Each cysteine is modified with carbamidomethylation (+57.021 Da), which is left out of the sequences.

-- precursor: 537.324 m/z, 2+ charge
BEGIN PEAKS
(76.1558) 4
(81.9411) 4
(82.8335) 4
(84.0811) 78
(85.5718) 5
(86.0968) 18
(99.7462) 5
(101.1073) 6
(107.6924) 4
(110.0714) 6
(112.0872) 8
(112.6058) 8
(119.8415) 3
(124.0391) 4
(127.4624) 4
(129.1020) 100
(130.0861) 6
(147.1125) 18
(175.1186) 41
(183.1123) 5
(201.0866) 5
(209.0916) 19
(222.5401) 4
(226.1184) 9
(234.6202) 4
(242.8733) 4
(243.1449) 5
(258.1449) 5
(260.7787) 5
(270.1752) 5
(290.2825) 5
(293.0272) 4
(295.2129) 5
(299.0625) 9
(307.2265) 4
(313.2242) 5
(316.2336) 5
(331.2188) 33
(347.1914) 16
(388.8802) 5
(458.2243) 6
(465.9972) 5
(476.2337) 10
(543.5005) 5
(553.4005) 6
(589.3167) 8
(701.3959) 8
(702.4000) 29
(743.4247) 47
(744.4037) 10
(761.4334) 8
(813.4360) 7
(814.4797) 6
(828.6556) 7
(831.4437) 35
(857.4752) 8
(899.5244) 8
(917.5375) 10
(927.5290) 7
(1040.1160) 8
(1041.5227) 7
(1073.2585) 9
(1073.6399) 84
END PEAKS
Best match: KAITLTDRR (more likely than not, 80%) or another sequence or form (less likely, 20%)
Fragment assignments:
175.1186 y1
331.2188 y2
761.4334 y6
313.2242 b3
743.4247 b7
899.5244 b8
744.4037 y6-NH3
857.4752 y7-NH3
927.5290 y8-H2O
183.1123 b2-NH3
295.2129 b3-H2O
101.1073 a1
1073.6399 parent
84.0811 immonium K-NH3
86.0968 immonium L/I
112.0872 immonium R-NH3
Likely co-fragmented peptide: NKEIIEAEK/2 at m/z 537.29, with y1 147.1125, b2 243.1449, y3 347.1914, y4 476.2337, y5 589.3167, y6 702.4000, y7 831.4437

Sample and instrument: The specimen is from Schistosoma mansoni. The sample: material: esophageal fragment of adult worm; time: adult, 45 days after mouse infection. The proteins were cleaved with trypsin. Acquisition was done on Q Exactive HF.